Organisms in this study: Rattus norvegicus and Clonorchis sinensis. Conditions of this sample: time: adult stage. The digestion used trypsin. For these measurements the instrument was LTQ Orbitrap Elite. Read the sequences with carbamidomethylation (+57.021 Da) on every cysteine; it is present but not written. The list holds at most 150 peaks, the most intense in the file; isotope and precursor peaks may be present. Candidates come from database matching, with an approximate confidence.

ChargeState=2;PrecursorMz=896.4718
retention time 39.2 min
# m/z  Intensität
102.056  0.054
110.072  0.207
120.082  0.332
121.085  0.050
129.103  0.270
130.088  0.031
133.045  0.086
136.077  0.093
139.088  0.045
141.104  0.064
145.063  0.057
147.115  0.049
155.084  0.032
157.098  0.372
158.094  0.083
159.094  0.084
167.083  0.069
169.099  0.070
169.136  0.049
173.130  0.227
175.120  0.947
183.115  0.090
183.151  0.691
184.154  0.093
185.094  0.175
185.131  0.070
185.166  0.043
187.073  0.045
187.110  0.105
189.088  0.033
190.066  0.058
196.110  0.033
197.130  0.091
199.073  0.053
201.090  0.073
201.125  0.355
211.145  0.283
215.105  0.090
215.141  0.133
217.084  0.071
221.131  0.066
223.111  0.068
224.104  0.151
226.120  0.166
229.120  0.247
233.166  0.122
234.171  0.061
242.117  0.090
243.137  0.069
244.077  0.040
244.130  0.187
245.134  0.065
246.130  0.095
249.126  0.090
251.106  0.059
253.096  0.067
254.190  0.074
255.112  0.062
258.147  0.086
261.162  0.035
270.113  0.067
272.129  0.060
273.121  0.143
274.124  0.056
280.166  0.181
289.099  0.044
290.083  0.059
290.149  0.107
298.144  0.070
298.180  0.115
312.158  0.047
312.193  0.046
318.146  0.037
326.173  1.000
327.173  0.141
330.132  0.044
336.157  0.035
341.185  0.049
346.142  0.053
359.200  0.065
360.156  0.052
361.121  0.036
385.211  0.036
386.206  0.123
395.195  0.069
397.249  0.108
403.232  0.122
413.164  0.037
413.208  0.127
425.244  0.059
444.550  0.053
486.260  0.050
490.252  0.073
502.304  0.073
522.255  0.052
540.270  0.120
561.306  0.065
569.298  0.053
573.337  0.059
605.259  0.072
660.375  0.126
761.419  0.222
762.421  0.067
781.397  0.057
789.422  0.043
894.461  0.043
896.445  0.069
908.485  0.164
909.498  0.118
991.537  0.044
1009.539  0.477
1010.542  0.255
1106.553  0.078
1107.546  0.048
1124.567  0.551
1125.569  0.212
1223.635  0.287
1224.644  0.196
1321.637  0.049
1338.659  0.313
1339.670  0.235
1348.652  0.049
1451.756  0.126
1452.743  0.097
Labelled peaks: 120.082 [imm(F)], 121.085 [imm(F) isotope], 129.103 [a2], 139.088 [b2-H2O], 145.063 [internal GS], 157.098 [b2], 158.094 [y1-NH3], 167.083 [internal SP-H2O], 175.120 [y1], 183.151 [internal PL-CO], 184.154 [internal PL-CO isotope], 185.094 [internal SP], 187.110 [internal DV-CO], 189.088 [internal TS], 199.073 [internal DT-H2O], 201.125 [internal LD-CO], 211.145 [internal PL], 215.105 [internal DV], 217.084 [internal DT], 221.131 [internal TF-CO], 224.104 [internal GSP-H2O], 226.120 [b3-H2O], 229.120 [internal LD], 242.117 [internal GSP], 244.130 [b3], 245.134 [b3 isotope], 249.126 [internal TF], 258.147 [internal SAV], 273.121 [y2-NH3], 274.124 [y2-NH3 isotope], 280.166 [internal SPL-H2O], 290.149 [y2], 298.180 [internal SPL], 318.146 [internal FTS-H2O], 326.173 [internal PLD], 327.173 [internal PLD isotope], 330.132 [internal DVD], 336.157 [internal FTS], 341.185 [b4], 386.206 [y3-NH3], 403.232 [y3], 413.208 [internal SPLD], 425.244 [internal PLDV], 502.304 [y4], 540.270 [internal PLDVD], 569.298 [b6], 573.337 [y5], 660.375 [y6], 761.419 [y7], 762.421 [y7 isotope], 908.485 [y8], 991.537 [y9-H2O], 1009.539 [y9], 1010.542 [y9 isotope], 1106.553 [y10-H2O], 1124.567 [y10], 1125.569 [y10 isotope], 1223.635 [y11], 1224.644 [y11 isotope], 1321.637 [y12-NH3], 1338.659 [y12], 1339.670 [y12 isotope], 1451.756 [y13]
Potential peptides:
1) VGSPLDVDTFTSAVIDR - 0.99
Modifications: none; Chemical formula: C78H126N20O28; Intensity explained: 73%; Residues whose order the peaks leave open: V1-G2